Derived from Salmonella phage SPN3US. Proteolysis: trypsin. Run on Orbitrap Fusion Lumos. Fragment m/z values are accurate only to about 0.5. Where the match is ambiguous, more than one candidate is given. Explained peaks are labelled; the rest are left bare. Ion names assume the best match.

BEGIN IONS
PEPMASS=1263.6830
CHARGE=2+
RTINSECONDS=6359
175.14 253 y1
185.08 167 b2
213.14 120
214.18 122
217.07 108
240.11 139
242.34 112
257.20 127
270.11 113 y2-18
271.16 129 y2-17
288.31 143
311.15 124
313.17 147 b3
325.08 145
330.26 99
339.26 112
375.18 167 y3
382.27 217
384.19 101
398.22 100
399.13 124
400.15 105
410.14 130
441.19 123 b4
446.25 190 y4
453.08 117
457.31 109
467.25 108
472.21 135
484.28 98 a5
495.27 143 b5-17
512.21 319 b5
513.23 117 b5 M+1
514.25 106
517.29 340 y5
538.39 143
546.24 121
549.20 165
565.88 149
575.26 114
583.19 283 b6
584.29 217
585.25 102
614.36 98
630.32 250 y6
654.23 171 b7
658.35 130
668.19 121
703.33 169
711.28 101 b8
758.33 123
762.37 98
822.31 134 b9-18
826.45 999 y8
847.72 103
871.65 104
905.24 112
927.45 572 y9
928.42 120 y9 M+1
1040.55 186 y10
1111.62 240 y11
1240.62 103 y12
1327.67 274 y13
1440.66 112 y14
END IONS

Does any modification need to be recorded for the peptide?
Yes, report oxidation on M10.

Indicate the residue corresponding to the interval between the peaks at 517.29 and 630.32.
Difference 113.03, in line with leucine or isoleucine (L/I) (residue mass 113.08).

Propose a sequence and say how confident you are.
ALQQAAAGEM(ox)VLSEALTPVLAASLR (99%)